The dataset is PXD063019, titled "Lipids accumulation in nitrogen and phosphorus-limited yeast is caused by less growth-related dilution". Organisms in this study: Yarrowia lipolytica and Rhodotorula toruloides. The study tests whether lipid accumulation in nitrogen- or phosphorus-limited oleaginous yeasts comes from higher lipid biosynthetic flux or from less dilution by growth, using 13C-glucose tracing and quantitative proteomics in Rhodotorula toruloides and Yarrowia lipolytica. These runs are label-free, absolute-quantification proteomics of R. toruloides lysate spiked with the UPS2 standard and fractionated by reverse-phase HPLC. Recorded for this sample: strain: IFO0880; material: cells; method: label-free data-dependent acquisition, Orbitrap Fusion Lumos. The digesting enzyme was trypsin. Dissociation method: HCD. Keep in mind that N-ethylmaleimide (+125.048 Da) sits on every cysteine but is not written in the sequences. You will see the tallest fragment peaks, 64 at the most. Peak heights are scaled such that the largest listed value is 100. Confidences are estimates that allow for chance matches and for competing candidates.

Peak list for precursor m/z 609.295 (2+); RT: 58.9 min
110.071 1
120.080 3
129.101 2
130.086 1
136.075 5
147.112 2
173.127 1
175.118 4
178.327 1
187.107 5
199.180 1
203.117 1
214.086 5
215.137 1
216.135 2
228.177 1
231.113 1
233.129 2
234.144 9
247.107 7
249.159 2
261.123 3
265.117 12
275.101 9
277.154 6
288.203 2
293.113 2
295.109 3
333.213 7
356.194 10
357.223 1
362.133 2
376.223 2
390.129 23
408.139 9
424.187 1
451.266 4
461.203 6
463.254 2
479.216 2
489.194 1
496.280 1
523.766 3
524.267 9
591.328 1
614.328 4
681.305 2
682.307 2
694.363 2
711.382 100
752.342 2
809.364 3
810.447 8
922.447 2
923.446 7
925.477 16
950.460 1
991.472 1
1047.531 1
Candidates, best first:
1. EYDVPYYLR (prob. 0.99)
Share of listed intensity explained: 67%
Bonds covered: 7 of 8
Residues the ladder does not order: E1-Y2
Fragment ions: 711.382 -> y5, 390.129 -> b3-18, 925.477 -> y7, 265.117 -> a2, 356.194 -> y5^2, 275.101 -> b2-18, 408.139 -> b3, 810.447 -> y6, 277.154 -> internal YL, 136.075 -> imm. Y, 614.328 -> y4, 175.118 -> y1, 451.266 -> y3, 261.123 -> internal PY, 249.159 -> internal YL-28, 293.113 -> b2, 233.129 -> internal PY-28, 288.203 -> y2, 489.194 -> b4-18, 424.187 -> internal PYY